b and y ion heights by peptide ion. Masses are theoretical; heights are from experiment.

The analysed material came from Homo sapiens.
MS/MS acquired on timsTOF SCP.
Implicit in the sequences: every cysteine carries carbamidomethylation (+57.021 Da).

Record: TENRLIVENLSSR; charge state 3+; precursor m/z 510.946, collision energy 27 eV
231.098 9 b2
307.666 51 b5^2
349.183 100 y3
364.208 44 b6^2
402.714 68 y7^2
462.267 62 y4
501.242 39 b4
576.310 55 y5
593.849 68 y10^2
614.326 31 b5
650.870 78 y11^2
705.353 62 y6
715.392 74 y12^2
727.410 38 b6
804.421 45 y7
826.478 27 b7
917.505 8 y8
955.521 20 b8

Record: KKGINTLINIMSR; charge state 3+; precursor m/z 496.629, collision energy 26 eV
262.151 65 y2
314.219 24 b3
321.700 83 b6^2
378.242 78 b7^2
393.191 89 y3
427.303 41 b4
434.784 64 b8^2
491.806 73 b9^2
506.276 46 y4
541.346 29 b5
620.318 100 y5
642.393 31 b6
733.403 92 y6
755.477 85 b7
868.561 59 b8

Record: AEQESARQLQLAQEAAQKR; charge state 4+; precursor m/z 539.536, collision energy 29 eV
303.214 94 y2
329.146 63 b3
351.698 87 y6^2
415.728 70 y7^2
431.272 90 y3
450.712 58 b8^2
502.310 40 y4
507.254 74 b9^2
507.788 66 y9^2
545.220 28 b5
571.283 67 b10^2
573.347 99 y5
627.826 55 b11^2
692.389 77 y12^2
702.389 57 y6
805.958 62 y14^2
830.448 100 y7
849.474 31 y15^2
900.417 39 b8
901.485 60 y8
1013.501 58 b9
1014.569 51 y9

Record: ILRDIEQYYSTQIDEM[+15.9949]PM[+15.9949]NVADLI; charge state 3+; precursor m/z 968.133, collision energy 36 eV
360.213 100 y3
383.277 42 b3
431.250 35 y4
516.280 19 b8^2
530.318 7 y5
597.811 47 b9^2
611.388 26 b5
644.361 46 y6
740.430 60 b6
755.880 41 b12^2
812.422 33 b13^2
868.489 77 b7
869.936 26 b14^2
888.450 48 y8
934.457 34 b15^2
1031.552 18 b8

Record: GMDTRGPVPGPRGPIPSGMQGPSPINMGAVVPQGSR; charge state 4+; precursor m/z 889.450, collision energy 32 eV
272.646 67 y5^2
456.224 9 b9^2
544.284 100 y5
558.285 51 y11^2
611.311 42 b12^2
618.266 20 b6
643.352 99 y6
663.353 44 y13^2
742.421 23 y7
744.891 64 b15^2
813.458 16 y8
814.388 19 b8
870.479 70 y9
1001.520 37 y10
1023.504 61 b21^2
1115.546 7 b23^2
1115.563 17 y11
1220.615 32 b25^2
1412.731 23 y14

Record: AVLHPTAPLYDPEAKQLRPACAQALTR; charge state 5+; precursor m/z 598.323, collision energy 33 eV
276.167 62 y2
389.251 34 y3
421.256 23 b4
445.729 46 y8^2
460.288 100 y4
518.309 49 b5
572.306 71 y10^2
588.346 40 y5
619.356 38 b6
659.383 6 y6
690.393 7 b7
692.878 66 y12^2
792.444 68 y14^2
819.414 12 y7
856.965 36 y15^2
905.491 38 y16^2
963.005 44 y17^2
987.504 32 y9
1143.605 42 y10

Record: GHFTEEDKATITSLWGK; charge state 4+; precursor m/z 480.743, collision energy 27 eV
204.134 20 y2
342.156 8 b3
390.214 100 y3
443.204 44 b4
503.298 43 y4
508.228 56 b9^2
572.246 23 b5
590.330 30 y5
691.377 42 y6
804.461 28 y7
816.316 27 b7

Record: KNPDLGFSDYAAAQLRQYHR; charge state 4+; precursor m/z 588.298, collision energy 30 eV
243.145 44 b2
313.169 78 b6^2
380.204 71 y5^2
430.219 41 b8^2
436.746 98 y6^2
455.225 90 b4
475.241 65 y3
500.775 85 y7^2
536.294 66 y8^2
568.309 79 b5
571.812 100 y9^2
603.300 39 y4
607.331 91 y10^2
625.330 76 b6
688.863 81 y11^2
746.376 76 y12^2
772.399 74 b7
789.892 97 y13^2
796.391 50 b15^2
859.431 51 b8
863.426 35 y14^2
874.442 60 b16^2
891.937 50 y15^2
974.458 39 b9
1071.581 47 y8

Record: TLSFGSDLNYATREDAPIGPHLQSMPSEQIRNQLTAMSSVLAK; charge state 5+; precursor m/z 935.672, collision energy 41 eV
215.139 80 b2
302.171 79 b3
331.234 63 y3
430.302 92 y4
806.444 46 y8
907.492 100 y9
1628.783 12 b30^2